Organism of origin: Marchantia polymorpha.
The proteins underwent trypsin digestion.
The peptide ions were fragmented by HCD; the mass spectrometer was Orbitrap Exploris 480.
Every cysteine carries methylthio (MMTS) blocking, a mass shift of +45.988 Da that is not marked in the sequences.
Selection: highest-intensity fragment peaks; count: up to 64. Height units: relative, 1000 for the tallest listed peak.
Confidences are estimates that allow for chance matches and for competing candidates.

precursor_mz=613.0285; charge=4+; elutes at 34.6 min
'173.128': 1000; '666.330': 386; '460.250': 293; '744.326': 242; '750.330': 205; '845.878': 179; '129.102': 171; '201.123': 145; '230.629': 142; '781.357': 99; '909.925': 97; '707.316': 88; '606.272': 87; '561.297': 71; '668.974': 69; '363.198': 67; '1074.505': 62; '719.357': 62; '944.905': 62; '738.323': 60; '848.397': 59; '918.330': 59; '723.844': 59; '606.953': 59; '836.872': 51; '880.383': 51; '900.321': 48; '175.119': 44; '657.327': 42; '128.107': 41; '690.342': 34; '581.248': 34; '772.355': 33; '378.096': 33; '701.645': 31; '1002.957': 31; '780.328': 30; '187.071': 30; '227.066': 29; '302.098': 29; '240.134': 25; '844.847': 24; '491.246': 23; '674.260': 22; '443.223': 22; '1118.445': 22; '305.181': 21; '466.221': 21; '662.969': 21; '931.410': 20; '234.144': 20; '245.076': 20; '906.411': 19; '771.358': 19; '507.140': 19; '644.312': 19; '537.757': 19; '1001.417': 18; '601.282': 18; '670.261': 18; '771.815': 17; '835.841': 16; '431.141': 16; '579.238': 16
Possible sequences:
1) SIEDGEKEDDTRPASEETPSTR | 99%
Calculated monoisotopic mass: 2448.0888 Da
Mass error: -1.6 ppm
Explained intensity: 72%
Precursor neutral mass: 2448.085 Da
Residues whose order the peaks leave open: S1-I2, G5-E6, T11-R12, P13-A14, S15-E16, S20-T21
Ions assigned:
mz,ion
173.128,a2
175.119,y1
187.071,GE internal
201.123,b2
227.066,ED-18 internal
230.629,y4^2
245.076,ED internal
302.098,EDG internal
363.198,y3
431.141,EDGE internal
443.223,y4-17
460.250,y4
537.757,y10^2
561.297,y5
606.953,y16^3
657.327,y12-18^2
666.330,y12^2
668.974,y18^3
690.342,y6
707.316,y19^3
723.844,y13^2
750.330,y20^3
781.357,y14^2
836.872,y15-18^2
845.878,y15^2
880.383,b16^2
906.411,y8
909.925,y16^2
944.905,b17^2
1002.957,y18^2
1074.505,y10
1118.445,b10
Another precursor seems to contribute: DDM[+15.9949]EIDADASK/2 at m/z 613.25, with y2 234.144, y3 305.181, b3 378.096, y5 491.246, b4 507.140, y6 606.272, y7 719.357, y8 848.397